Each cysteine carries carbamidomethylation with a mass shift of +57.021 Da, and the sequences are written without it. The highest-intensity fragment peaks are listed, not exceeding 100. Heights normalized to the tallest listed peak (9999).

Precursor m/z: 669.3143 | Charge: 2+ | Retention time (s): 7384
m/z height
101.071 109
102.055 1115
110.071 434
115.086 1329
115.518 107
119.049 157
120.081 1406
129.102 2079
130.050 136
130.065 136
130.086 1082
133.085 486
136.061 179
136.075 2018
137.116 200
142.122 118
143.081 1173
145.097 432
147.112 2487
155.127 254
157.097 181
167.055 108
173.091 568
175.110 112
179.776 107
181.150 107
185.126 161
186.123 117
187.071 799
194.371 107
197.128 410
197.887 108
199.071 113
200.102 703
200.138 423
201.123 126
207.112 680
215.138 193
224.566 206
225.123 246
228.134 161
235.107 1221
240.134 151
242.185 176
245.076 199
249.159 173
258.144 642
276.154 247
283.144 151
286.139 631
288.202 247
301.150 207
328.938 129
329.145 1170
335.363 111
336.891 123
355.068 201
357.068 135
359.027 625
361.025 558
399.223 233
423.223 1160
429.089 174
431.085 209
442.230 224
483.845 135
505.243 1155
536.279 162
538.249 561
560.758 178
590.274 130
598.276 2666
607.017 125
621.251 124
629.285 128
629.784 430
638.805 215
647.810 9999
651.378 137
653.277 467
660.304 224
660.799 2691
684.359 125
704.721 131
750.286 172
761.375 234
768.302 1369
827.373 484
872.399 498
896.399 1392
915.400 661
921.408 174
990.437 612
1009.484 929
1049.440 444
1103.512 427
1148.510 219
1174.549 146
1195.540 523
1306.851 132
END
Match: [Carbamyl]-VGELKDDDFEK
Posterior probability: 0.99
Modifications: carbamylation on the N-terminus; Molecular formula: C57H88N14O23; Precursor error: -0.5 ppm; Explained intensity: 50%; Bond coverage: 10 of 10; Protein: Dual specificity mitogen-activated protein kinase kinase 1 (MAP2K1, Q02750); Protein positions: 60-70; Order not shown by the fragments: none
Ion assignments: {"102.055": "imm. E", "115.086": "a1", "120.081": "imm. F", "129.102": "y1-H2O", "130.086": "y1-NH3", "143.081": "b1", "147.112": "y1", "187.071": "int(GE)", "200.102": "b2", "242.185": "int(LK)", "258.144": "y2-H2O", "276.154": "y2", "301.150": "a3", "329.145": "b3", "423.223": "y3", "442.230": "b4", "505.243": "y8 2+", "538.249": "y4", "560.758": "y9-H2O 2+", "598.276": "y10 2+", "653.277": "y5", "660.304": "p-H2O 2+", "660.799": "p-NH3 2+", "750.286": "y6-H2O", "768.302": "y6", "896.399": "y7", "915.400": "b8", "1009.484": "y8", "1195.540": "y10"}

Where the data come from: This sample is of Homo sapiens origin. Conditions of this sample: material: cells; strain: 143B.TK- and its rho0 derivative (mixed); method: SILAC labelling, Q Exactive; silac mix: rho0 cells versus parental 143B.TK- cells; fraction: pH 3. Digest: trypsin. For these spectra the fragmentation method was HCD.